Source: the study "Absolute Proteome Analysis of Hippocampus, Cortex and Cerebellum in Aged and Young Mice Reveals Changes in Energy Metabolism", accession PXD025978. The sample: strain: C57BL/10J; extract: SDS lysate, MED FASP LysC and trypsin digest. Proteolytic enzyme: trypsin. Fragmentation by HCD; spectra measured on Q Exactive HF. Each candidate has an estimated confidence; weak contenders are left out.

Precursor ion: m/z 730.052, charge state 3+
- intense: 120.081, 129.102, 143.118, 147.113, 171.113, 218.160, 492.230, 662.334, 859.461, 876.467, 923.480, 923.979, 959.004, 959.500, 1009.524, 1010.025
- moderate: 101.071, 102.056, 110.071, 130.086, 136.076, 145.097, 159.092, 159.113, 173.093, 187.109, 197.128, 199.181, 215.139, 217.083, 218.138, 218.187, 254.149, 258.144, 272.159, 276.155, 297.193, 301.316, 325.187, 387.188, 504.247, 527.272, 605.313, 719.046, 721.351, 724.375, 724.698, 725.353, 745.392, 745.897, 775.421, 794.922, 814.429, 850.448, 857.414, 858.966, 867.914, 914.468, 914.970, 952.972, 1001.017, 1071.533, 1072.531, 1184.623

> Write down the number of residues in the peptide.
Length: 20 residues.

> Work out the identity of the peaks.
y1 147.11
y2 276.16
y4 492.23
y5 605.31
y6 662.33
y7 775.42
y8 876.47
y13(2+) 745.39
y14(2+) 794.92
y15(2+) 858.97
y16(2+) 923.48
y17(2+) 959.00
y18(2+) 1009.52
b2 171.11
b3 272.16
b10 1071.53
b11 1184.62
y1-H2O 129.10
y1-NH3 130.09
y2-H2O 258.14
y3-H2O 387.19
y15-NH3(2+) 850.45
y16-H2O(2+) 914.47
y16-NH3(2+) 914.97
y18-NH3(2+) 1001.02
b3-H2O 254.15
b4-H2O 325.19
b10-H2O(2+) 527.27
a2 143.12
precursor-NH3(3+) 724.38
TA-CO internal 145.10
TA internal 173.09
LT-H2O internal 197.13
LT internal 215.14
TD internal 217.08
imm Q 101.07
imm E 102.06
y13(2+) isotope 745.90
y15(2+) isotope 859.46
y16(2+) isotope 923.98
y17(2+) isotope 959.50
y18(2+) isotope 1010.03
b10 isotope 1072.53

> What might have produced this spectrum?
GLTAEQVRTDLQTLGLSEEK
Probability: 0.99

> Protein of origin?
COMM domain-containing protein 7 (Commd7, Q8BG94), residues 86 to 105.